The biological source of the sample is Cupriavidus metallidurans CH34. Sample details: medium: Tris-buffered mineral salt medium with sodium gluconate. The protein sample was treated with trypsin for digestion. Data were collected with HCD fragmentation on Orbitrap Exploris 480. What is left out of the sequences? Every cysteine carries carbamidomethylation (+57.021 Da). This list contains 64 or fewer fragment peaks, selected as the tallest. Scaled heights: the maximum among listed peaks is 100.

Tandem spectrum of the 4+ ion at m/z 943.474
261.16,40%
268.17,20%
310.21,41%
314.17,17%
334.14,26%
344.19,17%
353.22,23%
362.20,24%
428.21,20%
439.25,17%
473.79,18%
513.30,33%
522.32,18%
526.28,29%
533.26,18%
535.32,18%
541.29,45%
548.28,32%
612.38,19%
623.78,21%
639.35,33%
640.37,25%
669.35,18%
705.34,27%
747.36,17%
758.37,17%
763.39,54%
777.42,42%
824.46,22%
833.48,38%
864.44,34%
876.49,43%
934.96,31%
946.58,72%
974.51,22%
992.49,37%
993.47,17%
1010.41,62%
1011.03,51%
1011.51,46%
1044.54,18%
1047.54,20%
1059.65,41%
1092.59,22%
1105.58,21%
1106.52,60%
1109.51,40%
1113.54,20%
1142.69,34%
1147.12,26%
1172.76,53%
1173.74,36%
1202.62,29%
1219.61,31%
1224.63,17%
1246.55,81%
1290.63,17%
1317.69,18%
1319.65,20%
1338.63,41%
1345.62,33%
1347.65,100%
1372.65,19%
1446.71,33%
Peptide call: QDFSVDTPNAYLQSLAPLTAGEHIVEAVVATADEAK
ID confidence: tentative, 60%
Other candidates: none
Fragment ions:
533.26: y5
705.34: y7
974.51: y10
1011.03: y20^2+
1202.62: y12
1219.61: b23-18^2+